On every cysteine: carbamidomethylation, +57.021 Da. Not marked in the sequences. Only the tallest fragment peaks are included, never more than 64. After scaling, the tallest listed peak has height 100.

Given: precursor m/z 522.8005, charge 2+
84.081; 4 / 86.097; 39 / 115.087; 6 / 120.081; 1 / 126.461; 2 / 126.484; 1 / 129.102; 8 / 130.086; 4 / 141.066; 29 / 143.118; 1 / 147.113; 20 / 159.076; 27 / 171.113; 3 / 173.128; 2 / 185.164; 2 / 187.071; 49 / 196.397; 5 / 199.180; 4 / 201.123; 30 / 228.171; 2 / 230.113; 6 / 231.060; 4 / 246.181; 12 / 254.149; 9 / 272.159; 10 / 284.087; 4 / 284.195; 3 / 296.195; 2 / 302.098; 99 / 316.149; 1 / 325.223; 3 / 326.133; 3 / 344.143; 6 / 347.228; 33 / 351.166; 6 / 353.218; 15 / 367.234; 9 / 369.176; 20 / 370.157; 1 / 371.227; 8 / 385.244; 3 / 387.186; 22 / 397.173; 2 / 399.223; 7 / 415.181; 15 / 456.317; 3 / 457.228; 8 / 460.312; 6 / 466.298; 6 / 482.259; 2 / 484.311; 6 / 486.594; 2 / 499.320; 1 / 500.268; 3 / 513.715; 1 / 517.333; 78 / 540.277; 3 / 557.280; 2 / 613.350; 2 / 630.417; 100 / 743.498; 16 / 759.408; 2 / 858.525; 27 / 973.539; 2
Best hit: ADDIIGITVK
Reliability: confident, 99%
Not ruled out: none
Mods: none
Chemical formula: C46H81N11O16
Calculated monoisotopic mass: 1043.5863 Da
Error: +0.2 ppm
Protein: Proline--tRNA ligase (SMACR_01158, A0A8S8ZFQ8)
Residues: 43-52
Protein's organism: Sordaria macrospora
Observed mass: 1043.586 Da
Ions assigned:
| m/z | ion |
|---|---|
| 147.113 | y1 +K |
| 246.181 | y2 +V |
| 347.228 | y3 +T |
| 460.312 | y4 +I |
| 517.333 | y5 +G |
| 630.417 | y6 +I |
| 743.498 | y7 +I |
| 858.525 | y8 +D |
| 187.071 | b2 +AD |
| 302.098 | b3 +D |
| 415.181 | b4 +I |
| 129.102 | y1-H2O |
| 130.086 | y1-NH3 |
| 228.171 | y2-H2O |
| 499.320 | y5-H2O |
| 284.087 | b3-H2O |
| 397.173 | b4-H2O |
| 159.076 | a2 |
| 387.186 | a4 |
| 143.118 | int. IG-CO |
| 171.113 | int. IG |
| 173.128 | int. TV-CO |
| 201.123 | int. TV |
| 231.060 | int. DD |
| 254.149 | int. GIT-H2O |
| 272.159 | int. GIT |
| 284.195 | int. IIG |
| 344.143 | int. DDI |
| 371.227 | int. GITV |
| 385.244 | int. IGIT |
| 399.223 | int. DIIG |
| 457.228 | int. DDII |
| 84.081 | imm. K-NH3 |
| 86.097 | imm. L/I |

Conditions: The origin of the sample is Sordaria macrospora. Recorded for this sample: strain: R19027 (wild type); genotype: wild type; genome: PRJNA391581; material: mycelium; time: 7 days; medium: BMM liquid medium; method: trypsin digestion, pH 8. The protein sample was treated with trypsin for digestion.